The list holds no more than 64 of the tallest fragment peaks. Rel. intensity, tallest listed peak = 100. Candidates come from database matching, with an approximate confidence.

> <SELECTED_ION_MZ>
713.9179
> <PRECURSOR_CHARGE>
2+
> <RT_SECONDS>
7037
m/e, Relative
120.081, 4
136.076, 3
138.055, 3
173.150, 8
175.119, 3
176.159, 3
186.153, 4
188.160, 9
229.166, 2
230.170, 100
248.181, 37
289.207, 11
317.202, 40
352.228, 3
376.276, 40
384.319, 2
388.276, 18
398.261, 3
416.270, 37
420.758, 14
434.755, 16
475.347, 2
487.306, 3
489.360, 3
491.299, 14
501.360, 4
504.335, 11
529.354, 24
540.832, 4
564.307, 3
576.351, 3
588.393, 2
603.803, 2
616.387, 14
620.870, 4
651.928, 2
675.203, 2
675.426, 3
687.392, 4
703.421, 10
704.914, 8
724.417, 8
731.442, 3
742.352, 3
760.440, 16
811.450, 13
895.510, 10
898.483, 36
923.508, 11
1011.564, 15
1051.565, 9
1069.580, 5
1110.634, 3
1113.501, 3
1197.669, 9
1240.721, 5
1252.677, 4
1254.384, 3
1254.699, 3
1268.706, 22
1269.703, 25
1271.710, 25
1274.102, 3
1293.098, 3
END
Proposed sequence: [TMT6plex]-SVLSSGYQK[TMT6plex] (confidence 0.99)
Elemental formula: C58[13C]8H109N13[15N]2O19 | Monoisotopic mass: 1425.8233 Da | Precursor error: -1.5 ppm | Matched intensity: 63% | Backbone bonds with an ion: 8 of 8 | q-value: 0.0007 | From protein: Torsin-1A-interacting protein 1 (TOR1AIP1, Q5JTV8) | Observed mass: 1425.821 Da | Termini: one end was not made by the enzyme | Order not shown by the fragments: none
Assignments: Imm-Y 136.076, intact tag 230.170, a1 289.207, b1 317.202, y1 376.276, a2 388.276, b2-H2O 398.261, b2 416.270, y2-NH3 487.306, a3 501.360, y2 504.335, b3 529.354, a4 588.393, b4 616.387, a5 675.426, b5 703.421, prec-H2O++ 704.914, y4 724.417, b6 760.440, y5 811.450, a7 895.510, y6 898.483, b7 923.508, y7 1011.564, b8 1051.565, y8 1110.634

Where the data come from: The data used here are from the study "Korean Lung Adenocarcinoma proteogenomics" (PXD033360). Material from Homo sapiens was analysed. Experimental condition: material: lung tissue; clinical group: never-smoker lung adenocarcinoma without EGFR or ALK alteration; extract: tryptic peptides, high-pH reversed-phase fraction, global proteome; fraction: 7. Cleavage enzyme: trypsin. Peptides were fragmented with HCD and the spectra were recorded on Q Exactive.